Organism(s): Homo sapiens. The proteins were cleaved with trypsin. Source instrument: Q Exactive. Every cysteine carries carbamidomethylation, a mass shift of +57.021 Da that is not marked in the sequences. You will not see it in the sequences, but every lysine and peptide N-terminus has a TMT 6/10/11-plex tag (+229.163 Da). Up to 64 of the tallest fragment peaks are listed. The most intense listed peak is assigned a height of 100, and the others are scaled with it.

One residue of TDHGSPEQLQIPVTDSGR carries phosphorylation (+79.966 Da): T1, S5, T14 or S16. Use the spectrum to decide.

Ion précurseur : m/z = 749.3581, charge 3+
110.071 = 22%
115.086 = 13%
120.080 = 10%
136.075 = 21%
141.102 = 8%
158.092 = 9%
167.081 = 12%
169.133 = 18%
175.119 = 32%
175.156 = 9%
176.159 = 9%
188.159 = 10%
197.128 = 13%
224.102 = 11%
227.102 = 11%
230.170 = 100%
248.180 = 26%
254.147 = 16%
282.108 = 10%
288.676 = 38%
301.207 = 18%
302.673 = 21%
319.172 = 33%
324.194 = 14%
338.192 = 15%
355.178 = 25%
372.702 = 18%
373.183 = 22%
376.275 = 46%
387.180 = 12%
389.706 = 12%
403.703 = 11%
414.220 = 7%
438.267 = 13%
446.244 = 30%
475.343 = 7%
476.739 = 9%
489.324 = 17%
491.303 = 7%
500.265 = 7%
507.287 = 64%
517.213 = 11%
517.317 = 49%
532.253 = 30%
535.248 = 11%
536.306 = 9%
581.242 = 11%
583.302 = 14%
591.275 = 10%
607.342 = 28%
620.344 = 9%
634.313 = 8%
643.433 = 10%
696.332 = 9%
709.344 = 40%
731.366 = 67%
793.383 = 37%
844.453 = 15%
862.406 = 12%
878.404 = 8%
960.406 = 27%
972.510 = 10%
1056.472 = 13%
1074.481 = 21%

The position is S5, as in TDHGS(+79.97)PEQLQIPVTDSGR. The evidence from b2 at 446.244 and b3 at 583.302 fits S5 and not T1. b8^2 at 581.242, y7 at 731.366 and y8 at 844.453 can be matched with the modification on S5, but not with it on T14. Putting the modification on S5 matches y3 at 319.172, y7 at 731.366 and y8 at 844.453; putting it on S16 does not.

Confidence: 0.99
Fragment matches: 230.17 (whole tag), 731.37 (y7), 709.34 (b5-H3PO4), 319.17 (y3), 175.12 (y1), 532.25 (b8-H3PO4^2), 446.24 (b2), 355.18 (b5-H3PO4^2), 110.07 (imm(H)), 844.45 (y8), 583.30 (b3), 403.70 (b6-H3PO4^2), 581.24 (b8^2), 535.25 (y5), 517.21 (b7^2), 972.51 (y9), 158.09 (y1-NH3), 634.31 (y6), 414.22 (y8-NH3^2)